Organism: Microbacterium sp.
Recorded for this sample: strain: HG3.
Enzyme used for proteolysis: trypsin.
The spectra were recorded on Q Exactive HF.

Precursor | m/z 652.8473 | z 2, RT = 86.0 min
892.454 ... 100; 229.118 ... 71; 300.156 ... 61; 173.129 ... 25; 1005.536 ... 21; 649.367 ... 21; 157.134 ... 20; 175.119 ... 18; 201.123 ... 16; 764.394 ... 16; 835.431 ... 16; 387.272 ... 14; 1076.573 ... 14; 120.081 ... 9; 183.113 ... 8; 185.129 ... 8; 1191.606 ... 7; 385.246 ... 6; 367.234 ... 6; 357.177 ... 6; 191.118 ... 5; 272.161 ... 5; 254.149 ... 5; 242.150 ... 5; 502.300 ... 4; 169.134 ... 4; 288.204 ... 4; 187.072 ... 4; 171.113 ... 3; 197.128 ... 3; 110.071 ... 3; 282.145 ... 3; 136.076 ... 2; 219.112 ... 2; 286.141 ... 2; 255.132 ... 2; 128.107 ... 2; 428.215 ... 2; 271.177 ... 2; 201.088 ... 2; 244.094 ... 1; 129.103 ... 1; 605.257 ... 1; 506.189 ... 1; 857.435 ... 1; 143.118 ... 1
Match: LDALGADFDVIR
Probability correct: 99%
Alternatives: -
Matched intensity: 84%
Observed mass: 1303.680 Da
Order not shown by the fragments: none
Labelled peaks:
892.454 ... 100 "y8"; 229.118 ... 71 "b2"; 300.156 ... 61 "b3"; 173.129 ... 25 "unknown"; 1005.536 ... 21 "y9"; 649.367 ... 21 "y5"; 157.134 ... 20 "int AL-CO"; 175.119 ... 18 "y1"; 201.123 ... 16 "a2"; 764.394 ... 16 "y6"; 835.431 ... 16 "y7"; 387.272 ... 14 "y3"; 1076.573 ... 14 "y10"; 120.081 ... 9 "F immonium"; 183.113 ... 8 "unknown"; 185.129 ... 8 "int AL"; 1191.606 ... 7 "y11"; 385.246 ... 6 "unknown"; 367.234 ... 6 "unknown"; 357.177 ... 6 "int DALG"; 191.118 ... 5 "unknown"; 272.161 ... 5 "a3"; 254.149 ... 5 "unknown"; 242.150 ... 5 "int ALG"; 502.300 ... 4 "y4"; 169.134 ... 4 "unknown"; 288.204 ... 4 "y2"; 187.072 ... 4 "int DA"; 171.113 ... 3 "int LG"; 197.128 ... 3 "unknown"; 110.071 ... 3 "unknown"; 282.145 ... 3 "b3-H2O"; 136.076 ... 2 "unknown"; 219.112 ... 2 "unknown"; 286.141 ... 2 "unknown"; 255.132 ... 2 "unknown"; 128.107 ... 2 "unknown"; 428.215 ... 2 "unknown"; 271.177 ... 2 "y2-NH3"; 201.088 ... 2 "unknown"; 244.094 ... 1 "int GAD"; 129.103 ... 1 "unknown"; 605.257 ... 1 "unknown"; 506.189 ... 1 "unknown"; 857.435 ... 1 "unknown"; 143.118 ... 1 "int LG-CO"